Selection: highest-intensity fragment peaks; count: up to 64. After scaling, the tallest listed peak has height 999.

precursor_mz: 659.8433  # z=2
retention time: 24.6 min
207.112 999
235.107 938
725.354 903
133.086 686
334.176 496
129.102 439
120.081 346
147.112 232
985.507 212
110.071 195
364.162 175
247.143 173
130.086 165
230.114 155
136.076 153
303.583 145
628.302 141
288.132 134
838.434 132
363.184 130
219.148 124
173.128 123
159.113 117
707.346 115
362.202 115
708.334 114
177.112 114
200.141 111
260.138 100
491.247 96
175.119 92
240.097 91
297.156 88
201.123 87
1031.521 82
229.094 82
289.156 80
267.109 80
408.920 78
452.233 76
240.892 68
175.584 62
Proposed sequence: SFVFLPHETNK
Confidence: high, 99%
Next best: -
Intensity explained: 70%
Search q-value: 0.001
Protein: Rab-GAP TBC domain-containing protein (H312_00421, A0A059F587)
Location: 57-67
Species: Anncaliia algerae
Ion assignments:
207.112 999 <a2>
235.107 938 <b2>
725.354 903 <y6>
133.086 686 <unknown>
334.176 496 <b3>
129.102 439 <y1-H2O>
120.081 346 <imm. F>
147.112 232 <y1>
985.507 212 <y8>
110.071 195 <imm. H>
364.162 175 <internal PHE>
247.143 173 <internal FV>
130.086 165 <y1-NH3>
230.114 155 <unknown>
136.076 153 <unknown>
303.583 145 <unknown>
628.302 141 <y5>
288.132 134 <unknown>
838.434 132 <y7>
363.184 130 <y6++>
219.148 124 <internal FV-CO>
173.128 123 <unknown>
159.113 117 <unknown>
707.346 115 <y6-H2O>
362.202 115 <y3>
708.334 114 <y6-NH3>
177.112 114 <unknown>
200.141 111 <unknown>
260.138 100 <unknown>
491.247 96 <y4>
175.119 92 <unknown>
240.097 91 <unknown>
297.156 88 <unknown>
201.123 87 <unknown>
1031.521 82 <unknown>
229.094 82 <unknown>
289.156 80 <unknown>
267.109 80 <internal HE>
408.920 78 <unknown>
452.233 76 <unknown>
240.892 68 <unknown>
175.584 62 <unknown>

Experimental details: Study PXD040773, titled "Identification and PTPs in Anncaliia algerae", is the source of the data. This one is from Anncaliia algerae. Sample details: material: purified polar tubes from germinated spores; extract: 2.5% SDS extract. Protease: trypsin. Data were collected with HCD fragmentation on Q Exactive HF.